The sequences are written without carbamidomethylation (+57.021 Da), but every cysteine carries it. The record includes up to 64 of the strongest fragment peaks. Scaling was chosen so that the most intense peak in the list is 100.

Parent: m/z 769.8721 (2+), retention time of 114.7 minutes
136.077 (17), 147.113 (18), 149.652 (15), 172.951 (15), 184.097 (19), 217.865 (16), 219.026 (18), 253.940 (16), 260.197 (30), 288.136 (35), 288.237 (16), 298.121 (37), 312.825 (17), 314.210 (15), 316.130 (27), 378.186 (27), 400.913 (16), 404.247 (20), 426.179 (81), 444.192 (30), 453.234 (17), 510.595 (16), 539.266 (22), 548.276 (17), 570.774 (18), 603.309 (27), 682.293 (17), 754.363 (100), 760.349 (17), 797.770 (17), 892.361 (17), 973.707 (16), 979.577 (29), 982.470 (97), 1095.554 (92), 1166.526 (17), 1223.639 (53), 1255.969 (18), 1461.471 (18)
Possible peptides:
#1 EWQLK[Succinyl]SDEYLK - confident
Modifications: succinylation on K5; Calculated monoisotopic mass: 1537.7300 Da; Precursor error: -0.3 ppm; Cleavages seen: 6 of 10; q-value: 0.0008
Fragment matches: 136.077 [imm Y], 147.113 [y1+], 260.197 [y2+], 288.136 [a2+], 298.121 [b2-H2O+], 316.130 [b2+], 426.179 [b3-H2O+], 444.192 [b3+], 539.266 [b4-H2O+], 548.276 [y8++], 603.309 [y9-H2O++], 754.363 [y6+], 982.470 [y7+], 1095.554 [y8+], 1223.639 [y9+]

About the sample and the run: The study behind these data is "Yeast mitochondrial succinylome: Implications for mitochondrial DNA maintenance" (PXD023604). Sample: Saccharomyces cerevisiae. The study maps lysine succinylation of proteins in purified mitochondria of Saccharomyces cerevisiae. Mitoplasts from wild type and an LSC1 deletion strain (succinyl-CoA ligase subunit) were analysed in biological triplicates, with anti-succinyllysine enrichment and a protein background aliquot. Conditions of this sample: material: mitochondria (mitoplasts); genotype: wild type; extract: anti-succinyllysine enrichment. Peptides were produced with trypsin as the protease. Tandem mass spectra were obtained on LTQ Orbitrap Elite by means of HCD fragmentation.